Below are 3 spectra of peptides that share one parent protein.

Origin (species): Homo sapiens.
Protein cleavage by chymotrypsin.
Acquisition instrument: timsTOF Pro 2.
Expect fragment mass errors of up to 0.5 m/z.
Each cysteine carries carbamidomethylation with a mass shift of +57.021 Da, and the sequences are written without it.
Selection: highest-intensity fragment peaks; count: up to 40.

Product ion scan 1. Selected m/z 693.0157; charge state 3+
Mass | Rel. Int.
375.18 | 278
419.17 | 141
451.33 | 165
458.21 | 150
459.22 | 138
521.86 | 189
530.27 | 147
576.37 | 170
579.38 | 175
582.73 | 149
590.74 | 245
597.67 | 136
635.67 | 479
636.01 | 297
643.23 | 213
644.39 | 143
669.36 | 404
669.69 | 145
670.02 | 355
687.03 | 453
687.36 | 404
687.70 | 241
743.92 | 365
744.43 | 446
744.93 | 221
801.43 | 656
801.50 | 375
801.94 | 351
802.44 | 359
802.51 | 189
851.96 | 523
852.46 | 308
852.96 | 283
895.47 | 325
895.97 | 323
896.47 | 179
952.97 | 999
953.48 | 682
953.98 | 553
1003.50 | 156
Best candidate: ATDSTDAEEDKIPKKSSVR (firm, 99%)
Annotation: 375.18: b4, 458.21: b5-H2O or y8 2+, 521.86: y9 2+, 576.37: y5, 579.38: y10 2+, 582.73: b11 2+, 597.67: y16 3+, 636.01: y17 3+, 669.36: y18 3+, 743.92: y13 2+, 801.50: y7, 851.96: y15 2+, 895.47: y16 2+, 952.97: y17 2+, 1003.50: y18 2+

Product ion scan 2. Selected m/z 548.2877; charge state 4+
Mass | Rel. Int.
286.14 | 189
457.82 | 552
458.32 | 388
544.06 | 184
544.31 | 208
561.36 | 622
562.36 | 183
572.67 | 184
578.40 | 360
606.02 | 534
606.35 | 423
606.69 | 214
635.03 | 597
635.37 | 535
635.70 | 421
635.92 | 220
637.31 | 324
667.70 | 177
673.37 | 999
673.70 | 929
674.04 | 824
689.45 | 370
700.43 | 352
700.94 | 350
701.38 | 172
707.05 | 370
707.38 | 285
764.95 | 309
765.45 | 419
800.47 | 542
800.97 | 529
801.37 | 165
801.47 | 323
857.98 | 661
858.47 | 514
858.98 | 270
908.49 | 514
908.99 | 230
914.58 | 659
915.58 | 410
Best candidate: ATDSTDAEEDKIPKKSSVRL (firm, 99%)
Annotation: 561.36: y5, 562.36: y5 M+1, 572.67: y15 3+, 578.40: y10 2+, 606.35: y16 3+, 635.03: y17 3+ or b18 3+, 673.70: y18 3+, 689.45: y6, 700.43: y12 2+, 707.38: y19 3+, 764.95: y13 2+, 800.47: y14 2+, 857.98: y15 2+, 908.49: y16 2+, 914.58: y8, 915.58: y8 M+1

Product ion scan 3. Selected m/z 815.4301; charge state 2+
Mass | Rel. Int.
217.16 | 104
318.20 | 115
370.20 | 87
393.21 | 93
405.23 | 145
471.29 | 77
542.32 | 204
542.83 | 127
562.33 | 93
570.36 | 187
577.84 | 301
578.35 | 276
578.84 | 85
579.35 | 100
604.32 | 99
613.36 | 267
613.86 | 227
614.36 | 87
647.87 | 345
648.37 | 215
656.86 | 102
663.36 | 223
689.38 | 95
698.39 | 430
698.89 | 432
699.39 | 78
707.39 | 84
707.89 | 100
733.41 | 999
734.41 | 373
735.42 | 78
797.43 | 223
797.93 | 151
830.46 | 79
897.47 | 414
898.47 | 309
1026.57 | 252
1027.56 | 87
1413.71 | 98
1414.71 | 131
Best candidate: SRVQVYPPVGAASTPT (firm, 99%)
Annotation: 217.16: y2, 318.20: y3, 405.23: y4, 471.29: b4, 542.32: a5, 570.36: b5, 577.84: b11 2+, 604.32: y7, 613.36: b12 2+, 647.87: b13-H2O 2+, 656.86: b13 2+, 698.39: b14-H2O 2+, 707.39: b14 2+, 733.41: b6, 734.41: b6 M+1, 830.46: b7, 897.47: y10, 1026.57: b9, 1027.56: b9 M+1, 1413.71: b14

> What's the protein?
S-arrestin (SAG, P10523).

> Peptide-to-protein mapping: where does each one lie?
SRVQVYPPVGAASTPT (90-105), ATDSTDAEEDKIPKKSSVR (157-175), ATDSTDAEEDKIPKKSSVRL (157-176).

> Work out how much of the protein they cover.
Sequence coverage: 36/405 residues, 9%.